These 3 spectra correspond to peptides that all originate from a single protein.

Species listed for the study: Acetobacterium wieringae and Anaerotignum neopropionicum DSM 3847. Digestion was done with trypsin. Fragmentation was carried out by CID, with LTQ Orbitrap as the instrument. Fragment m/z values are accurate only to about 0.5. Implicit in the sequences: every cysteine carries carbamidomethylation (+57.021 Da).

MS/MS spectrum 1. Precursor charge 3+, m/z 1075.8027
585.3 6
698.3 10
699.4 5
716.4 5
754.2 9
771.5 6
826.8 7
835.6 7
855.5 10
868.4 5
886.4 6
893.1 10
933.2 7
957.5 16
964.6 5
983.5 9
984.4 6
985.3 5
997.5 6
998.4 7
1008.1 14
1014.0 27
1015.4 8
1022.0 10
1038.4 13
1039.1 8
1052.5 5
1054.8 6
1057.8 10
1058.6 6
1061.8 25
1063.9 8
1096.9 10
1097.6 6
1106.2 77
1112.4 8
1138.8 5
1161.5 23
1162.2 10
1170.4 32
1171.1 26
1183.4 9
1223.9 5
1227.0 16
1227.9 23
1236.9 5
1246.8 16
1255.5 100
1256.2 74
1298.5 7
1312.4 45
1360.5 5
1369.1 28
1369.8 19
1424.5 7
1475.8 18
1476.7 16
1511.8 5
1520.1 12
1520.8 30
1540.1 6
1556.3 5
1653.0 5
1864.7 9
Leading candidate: SVSSQNLGLEAPEEDQKDDAEQTSEM(+15.99)DEK (0.98)
Identified fragments:
y6	754.2
y7	855.5
y8	983.5
y9	1112.4
y10	1183.4
y11	1298.5
y13^2+	771.5
y14^2+	835.6
y15^2+	893.1
y16^2+	957.5
y19^2+	1106.2
y20^2+	1170.4
y21^2+	1227.0
y22^2+	1255.5
y23^2+	1312.4
y24^2+	1369.1
y27^2+	1520.1
b7	716.4
b9	886.4
b10	1015.4
b18^2+	964.6
b20^2+	1057.8
b23^2+	1236.9
b27^2+	1475.8
b28^2+	1540.1
y19-H2O^2+	1096.9
y20-H2O^2+	1161.5
y22-H2O^2+	1246.8
b6-H2O	585.3
b7-H2O	698.3
b9-H2O	868.4
b10-H2O	997.5
b10-NH3	998.4
y17^2+ or b19^2+	1022.0
y8 iso1	984.4

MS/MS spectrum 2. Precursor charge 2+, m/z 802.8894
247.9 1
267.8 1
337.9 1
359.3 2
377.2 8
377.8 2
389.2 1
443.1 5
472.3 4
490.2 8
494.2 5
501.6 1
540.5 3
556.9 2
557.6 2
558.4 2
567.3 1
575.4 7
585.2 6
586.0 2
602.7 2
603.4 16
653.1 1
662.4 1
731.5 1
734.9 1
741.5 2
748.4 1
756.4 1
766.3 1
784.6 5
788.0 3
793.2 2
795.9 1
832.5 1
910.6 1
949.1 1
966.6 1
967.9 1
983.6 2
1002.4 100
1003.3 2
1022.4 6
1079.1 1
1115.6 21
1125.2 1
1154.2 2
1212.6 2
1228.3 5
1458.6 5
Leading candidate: CSELLPDYFSFVK (0.99)
Identified fragments:
y8	1002.4
y9	1115.6
b3	377.2
b4	490.2
b5	603.4
b12	1458.6
b4-H2O	472.3
b5-H2O	585.2
a5	575.4
y8 iso1	1003.3

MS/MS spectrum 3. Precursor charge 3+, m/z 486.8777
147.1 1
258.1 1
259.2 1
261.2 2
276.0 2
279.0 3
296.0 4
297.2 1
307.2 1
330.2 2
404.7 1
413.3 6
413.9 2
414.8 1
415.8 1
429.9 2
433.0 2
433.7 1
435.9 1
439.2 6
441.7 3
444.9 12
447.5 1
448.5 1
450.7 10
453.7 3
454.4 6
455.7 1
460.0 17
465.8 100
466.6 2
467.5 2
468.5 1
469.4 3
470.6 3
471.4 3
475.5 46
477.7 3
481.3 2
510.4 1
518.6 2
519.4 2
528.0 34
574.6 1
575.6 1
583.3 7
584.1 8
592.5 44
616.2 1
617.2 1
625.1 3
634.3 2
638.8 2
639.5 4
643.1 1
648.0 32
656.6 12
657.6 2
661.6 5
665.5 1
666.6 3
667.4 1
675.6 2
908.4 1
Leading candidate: M(+15.99)QENDRETYEK (0.99)
Identified fragments:
y3	439.2
y6^2+	413.3
y8^2+	528.0
b5	634.3
b7^2+	460.0
y9-NH3^2+ or b9-NH3^2+	584.1
y9^2+ or b9^2+	592.5
b10-H2O^2+ or y10-NH3^2+	648.0
y10^2+ or b10^2+	656.6

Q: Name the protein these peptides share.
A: Chaperone protein HtpG (htpG, A0A1F2PP15, Acetobacterium wieringae).

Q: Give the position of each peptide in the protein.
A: CSELLPDYFSFVK (319-331), MQENDRETYEK (372-382), SVSSQNLGLEAPEEDQKDDAEQTSEMDEK (489-517).

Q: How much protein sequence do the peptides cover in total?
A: Coverage: 53 of 631 residues, 8%.